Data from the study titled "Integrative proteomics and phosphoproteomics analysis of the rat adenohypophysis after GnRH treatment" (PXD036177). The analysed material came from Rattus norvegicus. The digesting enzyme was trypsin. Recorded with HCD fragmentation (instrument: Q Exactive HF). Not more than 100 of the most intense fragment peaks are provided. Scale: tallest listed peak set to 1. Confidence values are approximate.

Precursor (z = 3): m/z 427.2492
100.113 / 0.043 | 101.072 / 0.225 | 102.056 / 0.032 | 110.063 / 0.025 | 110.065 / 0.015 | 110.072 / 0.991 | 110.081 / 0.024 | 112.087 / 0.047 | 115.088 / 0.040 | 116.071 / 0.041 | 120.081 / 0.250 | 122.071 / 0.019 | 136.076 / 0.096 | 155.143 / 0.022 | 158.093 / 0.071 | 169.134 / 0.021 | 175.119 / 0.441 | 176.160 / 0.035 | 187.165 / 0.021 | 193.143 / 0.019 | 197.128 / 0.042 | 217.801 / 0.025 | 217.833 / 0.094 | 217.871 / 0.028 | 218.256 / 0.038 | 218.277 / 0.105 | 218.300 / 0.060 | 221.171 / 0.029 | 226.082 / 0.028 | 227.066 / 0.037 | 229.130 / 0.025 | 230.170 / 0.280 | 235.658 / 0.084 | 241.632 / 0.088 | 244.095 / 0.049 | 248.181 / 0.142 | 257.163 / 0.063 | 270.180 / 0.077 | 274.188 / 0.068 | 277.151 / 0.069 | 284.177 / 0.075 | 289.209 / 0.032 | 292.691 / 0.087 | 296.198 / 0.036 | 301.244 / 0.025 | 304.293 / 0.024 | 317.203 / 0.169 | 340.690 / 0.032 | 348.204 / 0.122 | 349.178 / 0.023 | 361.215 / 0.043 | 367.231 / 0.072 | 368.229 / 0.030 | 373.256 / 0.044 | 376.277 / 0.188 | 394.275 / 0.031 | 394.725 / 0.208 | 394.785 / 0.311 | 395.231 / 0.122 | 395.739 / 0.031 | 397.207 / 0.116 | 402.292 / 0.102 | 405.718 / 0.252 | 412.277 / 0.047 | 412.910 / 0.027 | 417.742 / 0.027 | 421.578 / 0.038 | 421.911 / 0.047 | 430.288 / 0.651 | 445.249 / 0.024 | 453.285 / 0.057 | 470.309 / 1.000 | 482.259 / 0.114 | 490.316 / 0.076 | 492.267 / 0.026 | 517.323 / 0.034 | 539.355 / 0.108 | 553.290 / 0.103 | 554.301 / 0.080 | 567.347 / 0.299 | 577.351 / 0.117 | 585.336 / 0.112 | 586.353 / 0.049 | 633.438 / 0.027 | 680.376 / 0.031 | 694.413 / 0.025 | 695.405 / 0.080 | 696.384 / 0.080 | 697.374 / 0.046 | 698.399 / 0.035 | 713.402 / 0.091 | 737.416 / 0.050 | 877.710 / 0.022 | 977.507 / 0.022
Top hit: [TMT6plex]-SLHQDPVVR 0.99
Monoisotopic mass: 1278.7247 Da
Mass error: +0.8 ppm
Share of listed intensity explained: 61%
Bonds covered: 8 of 8
Species: Rattus norvegicus
Annotated peaks:
101.072  imm. Q
110.072  imm. H
112.087  imm. R-NH3
158.093  y1-NH3
169.134  int(PV-CO)
175.119  y1
197.128  int(PV)
230.170  tag ion
235.658  y4++
244.095  int(QD)
257.163  y2-NH3
274.188  y2
284.177  b3++
289.209  a1
296.198  int(PVV)
317.203  b1
348.204  b4++
373.256  y3
397.207  b5-NH3++
402.292  a2
405.718  b5++
412.277  b2-H2O
421.578  p-NH3+++
421.911  p-NH3+++ M+1
430.288  b2
453.285  y4-NH3
470.309  y4
539.355  a3
567.347  b3
585.336  y5
695.405  b4
713.402  y6